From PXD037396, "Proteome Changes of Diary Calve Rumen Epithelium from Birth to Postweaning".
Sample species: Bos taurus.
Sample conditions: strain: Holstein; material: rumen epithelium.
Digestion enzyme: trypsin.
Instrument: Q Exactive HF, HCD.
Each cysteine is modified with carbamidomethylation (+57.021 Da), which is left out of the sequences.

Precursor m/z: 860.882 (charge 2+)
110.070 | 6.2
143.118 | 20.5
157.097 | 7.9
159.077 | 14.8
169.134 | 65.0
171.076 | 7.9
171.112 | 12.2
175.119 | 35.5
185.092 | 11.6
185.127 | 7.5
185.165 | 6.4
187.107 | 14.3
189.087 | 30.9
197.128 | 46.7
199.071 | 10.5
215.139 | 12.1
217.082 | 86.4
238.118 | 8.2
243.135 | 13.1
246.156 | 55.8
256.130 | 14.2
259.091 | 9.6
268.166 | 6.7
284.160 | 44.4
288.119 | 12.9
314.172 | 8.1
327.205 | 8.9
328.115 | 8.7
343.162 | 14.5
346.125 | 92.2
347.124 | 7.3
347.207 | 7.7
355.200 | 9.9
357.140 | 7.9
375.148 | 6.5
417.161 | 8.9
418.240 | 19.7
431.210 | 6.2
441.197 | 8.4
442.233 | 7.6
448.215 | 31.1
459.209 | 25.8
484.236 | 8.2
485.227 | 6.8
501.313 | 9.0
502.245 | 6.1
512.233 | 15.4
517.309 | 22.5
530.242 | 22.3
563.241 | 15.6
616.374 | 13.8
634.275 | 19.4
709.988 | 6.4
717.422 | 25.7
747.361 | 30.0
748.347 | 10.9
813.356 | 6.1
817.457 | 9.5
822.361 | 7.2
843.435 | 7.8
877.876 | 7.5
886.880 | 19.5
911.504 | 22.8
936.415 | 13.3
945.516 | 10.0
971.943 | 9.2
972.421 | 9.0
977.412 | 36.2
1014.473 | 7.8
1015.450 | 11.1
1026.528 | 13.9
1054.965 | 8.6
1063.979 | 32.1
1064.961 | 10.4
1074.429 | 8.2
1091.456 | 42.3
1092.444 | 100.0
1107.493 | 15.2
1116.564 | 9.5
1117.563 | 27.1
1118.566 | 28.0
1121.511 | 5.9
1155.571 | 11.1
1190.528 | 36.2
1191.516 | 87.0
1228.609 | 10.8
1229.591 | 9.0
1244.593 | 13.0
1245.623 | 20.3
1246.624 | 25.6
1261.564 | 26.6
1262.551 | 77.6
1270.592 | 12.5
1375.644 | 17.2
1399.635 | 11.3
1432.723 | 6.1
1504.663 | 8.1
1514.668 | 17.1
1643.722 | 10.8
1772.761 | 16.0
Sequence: SEELAVN(deam)DDLADSDAR (0.95)
Modified residues: deamidation on N7
Calculated mass: 1719.7435 Da
Backbone bonds with an ion: 12 of 15
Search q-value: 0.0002
Interpreted peaks: internal AV-CO 143.118; internal AV 171.112; y(1)+ 175.119; internal LA 185.127; a(2)+ 189.087; b(2)-H2O+ 199.071; internal EL-CO 215.139; b(2)+ 217.082; internal EL 243.135; y(2)+ 246.156; internal EE 259.091; internal ELA 314.172; b(3)-H2O+ 328.115; b(3)+ 346.125; a(4)+ 431.210; b(4)-H2O+ 441.197; y(4)+ 448.215; b(4)+ 459.209; b(5)-H2O+ 512.233; b(5)+ 530.242; y(5)+ 563.241; y(6)+ 634.275; y(7)+ 747.361; y(9)+ 977.412; y(10)-H2O+ 1074.429; y(10)+ 1092.444; y(11)+ 1191.516; y(12)+ 1262.551; y(13)+ 1375.644; y(14)+ 1504.663